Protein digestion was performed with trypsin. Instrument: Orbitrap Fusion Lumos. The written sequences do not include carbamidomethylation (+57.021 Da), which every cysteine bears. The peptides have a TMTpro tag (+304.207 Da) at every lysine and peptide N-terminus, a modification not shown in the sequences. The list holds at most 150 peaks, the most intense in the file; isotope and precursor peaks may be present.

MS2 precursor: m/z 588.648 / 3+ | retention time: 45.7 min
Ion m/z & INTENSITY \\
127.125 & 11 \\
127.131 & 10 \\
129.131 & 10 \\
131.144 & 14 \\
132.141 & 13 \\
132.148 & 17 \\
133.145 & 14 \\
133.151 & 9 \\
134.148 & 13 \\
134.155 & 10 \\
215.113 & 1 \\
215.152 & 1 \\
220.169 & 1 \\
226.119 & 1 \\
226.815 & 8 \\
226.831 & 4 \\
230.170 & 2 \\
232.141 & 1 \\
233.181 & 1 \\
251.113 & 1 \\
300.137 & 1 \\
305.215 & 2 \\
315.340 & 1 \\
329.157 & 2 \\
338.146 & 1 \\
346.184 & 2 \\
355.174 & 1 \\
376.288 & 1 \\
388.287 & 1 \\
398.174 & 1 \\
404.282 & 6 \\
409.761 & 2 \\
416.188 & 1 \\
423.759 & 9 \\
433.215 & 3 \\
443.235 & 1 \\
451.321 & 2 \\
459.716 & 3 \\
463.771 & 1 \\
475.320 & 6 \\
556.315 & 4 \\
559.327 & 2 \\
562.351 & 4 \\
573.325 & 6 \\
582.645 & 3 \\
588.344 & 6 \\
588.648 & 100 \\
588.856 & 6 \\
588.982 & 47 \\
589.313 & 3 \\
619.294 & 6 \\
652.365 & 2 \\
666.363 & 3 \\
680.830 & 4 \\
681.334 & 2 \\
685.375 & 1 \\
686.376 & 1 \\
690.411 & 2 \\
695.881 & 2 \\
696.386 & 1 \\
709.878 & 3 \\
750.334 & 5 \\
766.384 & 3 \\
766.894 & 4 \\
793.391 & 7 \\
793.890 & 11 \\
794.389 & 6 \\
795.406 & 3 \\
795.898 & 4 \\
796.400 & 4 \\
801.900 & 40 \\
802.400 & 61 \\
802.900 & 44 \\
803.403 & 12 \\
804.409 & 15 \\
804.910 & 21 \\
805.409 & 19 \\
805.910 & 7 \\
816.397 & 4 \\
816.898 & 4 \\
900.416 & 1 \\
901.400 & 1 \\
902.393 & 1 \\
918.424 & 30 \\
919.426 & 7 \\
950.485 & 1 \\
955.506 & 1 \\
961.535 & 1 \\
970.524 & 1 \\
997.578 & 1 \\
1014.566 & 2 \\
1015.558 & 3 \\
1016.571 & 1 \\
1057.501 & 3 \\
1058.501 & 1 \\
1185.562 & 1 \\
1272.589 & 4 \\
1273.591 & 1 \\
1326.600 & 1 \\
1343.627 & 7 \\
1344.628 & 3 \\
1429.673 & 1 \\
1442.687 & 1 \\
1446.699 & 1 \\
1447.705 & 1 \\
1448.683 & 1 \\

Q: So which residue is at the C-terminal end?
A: Arginine, symbol R.

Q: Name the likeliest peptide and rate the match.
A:
1) VASQRPAMWSNGR, very strong, 99%

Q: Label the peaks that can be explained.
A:
  232.141 y2
  346.184 y3
  433.215 y4
  619.294 y5
  750.334 y6
  918.424 y8
  459.716 y8(2+)
  680.830 y12(2+)
  404.282 b1
  475.320 b2
  562.351 b3
  690.411 b4
  423.759 b5(2+)
  573.325 b8(2+)
  666.363 b9(2+)
  709.878 b10(2+)
  766.894 b11(2+)
  795.406 b12(2+)
  215.113 y2-NH3
  329.157 y3-NH3
  416.188 y4-NH3
  900.416 y8-H2O
  901.400 y8-NH3
  1057.501 y9-NH3
  1185.562 y10-NH3
  1272.589 y11-NH3
  1343.627 y12-NH3
  463.771 b6-NH3(2+)
  997.578 b7-NH3
  376.288 a1
  582.645 parent-H2O(3+)
  588.648 parent(3+)
  300.137 internal PAM
  443.235 internal ASQR
  305.215 tag ion
  127.125 reporter ion
  127.131 reporter ion
  129.131 reporter ion
  131.144 reporter ion
  132.141 reporter ion
  132.148 reporter ion
  133.145 reporter ion
  133.151 reporter ion
  134.148 reporter ion
  134.155 reporter ion
  588.982 parent(3+) 13C
  589.313 parent(3+) 13C2
  681.334 y12(2+) 13C
  919.426 y8 13C
  1058.501 y9-NH3 13C
  1273.591 y11-NH3 13C
  1344.628 y12-NH3 13C